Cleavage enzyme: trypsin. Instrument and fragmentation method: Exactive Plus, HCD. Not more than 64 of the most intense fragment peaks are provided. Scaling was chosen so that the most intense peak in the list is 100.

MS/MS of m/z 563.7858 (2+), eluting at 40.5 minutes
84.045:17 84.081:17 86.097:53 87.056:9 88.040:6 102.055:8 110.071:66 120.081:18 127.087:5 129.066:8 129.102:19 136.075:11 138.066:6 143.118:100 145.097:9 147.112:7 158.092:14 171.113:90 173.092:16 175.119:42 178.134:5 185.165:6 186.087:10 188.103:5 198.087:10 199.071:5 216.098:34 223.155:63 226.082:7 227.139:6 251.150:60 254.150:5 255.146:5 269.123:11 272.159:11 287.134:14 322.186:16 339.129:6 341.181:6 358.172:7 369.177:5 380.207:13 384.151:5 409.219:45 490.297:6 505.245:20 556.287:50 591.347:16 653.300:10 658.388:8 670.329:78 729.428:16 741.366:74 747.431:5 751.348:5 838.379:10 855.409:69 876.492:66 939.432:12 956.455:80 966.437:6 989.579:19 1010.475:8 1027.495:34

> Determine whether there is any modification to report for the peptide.
No modification to report.

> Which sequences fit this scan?
VATNANFSFR (secure, 99%)

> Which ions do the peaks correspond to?
| m/z | ion |
|---|---|
| 87.056 | N immonium |
| 120.081 | F immonium |
| 143.118 | a2+ |
| 145.097 | internal AT-CO |
| 158.092 | y1-NH3+ |
| 171.113 | b2+ |
| 173.092 | internal AT |
| 175.119 | y1+ |
| 186.087 | internal NA |
| 188.103 | internal TN-CO |
| 198.087 | internal TN-H2O |
| 216.098 | internal TN |
| 254.150 | b3-H2O+ |
| 269.123 | internal ATN-H2O |
| 272.159 | b3+ |
| 287.134 | internal ATN |
| 322.186 | y2+ |
| 358.172 | internal ATNA |
| 369.177 | b4-NH3+ |
| 409.219 | y3+ |
| 505.245 | y9-H2O++ |
| 556.287 | y4+ |
| 653.300 | y5-NH3+ |
| 670.329 | y5+ |
| 741.366 | y6+ |
| 838.379 | y7-NH3+ |
| 855.409 | y7+ |
| 939.432 | y8-NH3+ |
| 956.455 | y8+ |
| 1010.475 | y9-NH3+ |
| 1027.495 | y9+ |

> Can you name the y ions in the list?
y1, y2, y3, y4, y5, y6, y7, y8 and y9.

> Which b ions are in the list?
b2 and b3.